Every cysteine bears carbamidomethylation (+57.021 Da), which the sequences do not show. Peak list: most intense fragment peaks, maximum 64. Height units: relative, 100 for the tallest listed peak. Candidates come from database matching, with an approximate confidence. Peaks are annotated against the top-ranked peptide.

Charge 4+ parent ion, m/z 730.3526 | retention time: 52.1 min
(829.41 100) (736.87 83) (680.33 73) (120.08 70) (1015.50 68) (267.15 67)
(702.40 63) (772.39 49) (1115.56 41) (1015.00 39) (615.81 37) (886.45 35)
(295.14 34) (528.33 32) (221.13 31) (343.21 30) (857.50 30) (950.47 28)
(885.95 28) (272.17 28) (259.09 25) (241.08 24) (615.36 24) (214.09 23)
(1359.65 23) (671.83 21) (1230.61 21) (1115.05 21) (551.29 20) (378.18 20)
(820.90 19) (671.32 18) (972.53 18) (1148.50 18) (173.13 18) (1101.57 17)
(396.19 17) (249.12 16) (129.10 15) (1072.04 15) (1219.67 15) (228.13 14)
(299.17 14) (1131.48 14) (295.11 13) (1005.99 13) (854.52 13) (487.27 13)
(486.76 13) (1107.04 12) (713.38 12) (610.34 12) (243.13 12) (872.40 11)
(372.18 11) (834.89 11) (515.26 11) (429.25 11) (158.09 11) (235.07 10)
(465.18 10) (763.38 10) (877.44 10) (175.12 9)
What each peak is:
y1 +R 175.12
y2 +P 272.17
y3 +A 343.21
y5 +GK 528.33
y6 +S 615.36
y8 +KN 857.50
y8^2+ 429.25
y9 +D 972.53
y9^2+ 486.76
y10 +E 1101.57
y10^2+ 551.29
y11 +E 1230.61
y11^2+ 615.81
y12 +E 1359.65
y12^2+ 680.33
y13^2+ +L 736.87
y14^2+ +A 772.39
y14^3+ 515.26
y15^2+ +N 829.41
y16^2+ +I 885.95
y17^2+ +E 950.47
y18^2+ +E 1015.00
y20^2+ +SI 1115.05
b2 +FF 295.14
b3 +T 396.19
b9 1148.50
y1-17 158.09
y12-18^2+ 671.32
y14-18^2+ 763.38
y15-17^2+ 820.90
y16-17^2+ 877.44
y18-18^2+ 1005.99
b3-18 378.18
b7-18 872.40
a2 267.15
internal FT-28 221.13
internal IN 228.13
internal M(+15.99)S 235.07
internal EE-18 241.08
internal IE 243.13
internal FT 249.12
internal EE 259.09
internal FM(+15.99) 295.11
internal INA 299.17
internal IEE 372.18
immonium F 120.08
y9^2+ iso1 487.27
y12-18^2+ iso1 671.83
y16^2+ iso1 886.45
y18^2+ iso1 1015.50
y20^2+ iso1 1115.56
Peptide matches:
* FFTFM(+15.99)SIEEINALEEEDKNSGKAPR | 99%
Modifications: oxidation on M5
Formula: C128H196N32O44S
Precursor mass error: +0.3 ppm
Share of listed intensity explained: 86%
Bond coverage: 19 of 24
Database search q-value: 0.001
From protein: Tyrosine--tRNA ligase (tyrS, P0AGK0)
Measured neutral mass: 2917.381 Da
Order not fixed by the main ion series: F4-M5, S6-I7, K18-N19, G21-K22

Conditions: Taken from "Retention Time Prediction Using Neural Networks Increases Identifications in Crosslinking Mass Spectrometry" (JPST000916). Sample species: Escherichia coli. Recorded for this sample: material: Fanconi anaemia monoubiquitin ligase complex; extract: SCX fractionation; fraction: SCX 17. Peptides were generated by digestion with trypsin. MS instrument: Q Exactive.